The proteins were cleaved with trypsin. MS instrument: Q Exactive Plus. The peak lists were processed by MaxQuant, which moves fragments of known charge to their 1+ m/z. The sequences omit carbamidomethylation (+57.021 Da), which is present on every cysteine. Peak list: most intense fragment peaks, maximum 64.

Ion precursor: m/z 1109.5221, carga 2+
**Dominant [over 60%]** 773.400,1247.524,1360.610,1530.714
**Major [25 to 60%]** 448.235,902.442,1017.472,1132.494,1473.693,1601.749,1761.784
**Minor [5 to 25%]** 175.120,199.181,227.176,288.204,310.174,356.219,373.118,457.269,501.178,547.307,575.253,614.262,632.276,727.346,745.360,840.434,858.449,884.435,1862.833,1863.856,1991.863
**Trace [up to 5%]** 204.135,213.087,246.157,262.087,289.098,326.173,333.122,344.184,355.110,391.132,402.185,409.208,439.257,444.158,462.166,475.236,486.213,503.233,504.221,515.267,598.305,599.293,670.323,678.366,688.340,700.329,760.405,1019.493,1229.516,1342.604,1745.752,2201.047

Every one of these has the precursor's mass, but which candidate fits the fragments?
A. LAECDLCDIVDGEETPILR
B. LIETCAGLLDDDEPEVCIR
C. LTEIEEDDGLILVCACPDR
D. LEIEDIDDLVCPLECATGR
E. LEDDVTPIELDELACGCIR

Option B: LIETCAGLLDDDEPEVCIR.

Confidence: 99%
Peak assignments:
  175.120 y1
  288.204 y2
  448.235 y3
  547.307 y4
  773.400 y6
  902.442 y7
  1017.472 y8
  1132.494 y9
  1247.524 y10
  1360.610 y11
  1473.693 y12
  1530.714 y13
  1601.749 y14
  1761.784 y15
  1862.833 y16
  1991.863 y17
  227.176 b2
  356.219 b3
  457.269 b4
  688.340 b6
  745.360 b7
  858.449 b8
  884.435 y7-H2O
  1229.516 y10-H2O
  1342.604 y11-H2O
  439.257 b4-H2O
  599.293 b5-H2O
  670.323 b6-H2O
  727.346 b7-H2O
  840.434 b8-H2O
  199.181 a2
  262.087 int TC
  289.098 int CAG
  326.173 int PEV
  333.122 int TCA
  344.184 int IET
  373.118 int ETC-H2O
  391.132 int ETC
  402.185 int CAGL
  462.166 int ETCA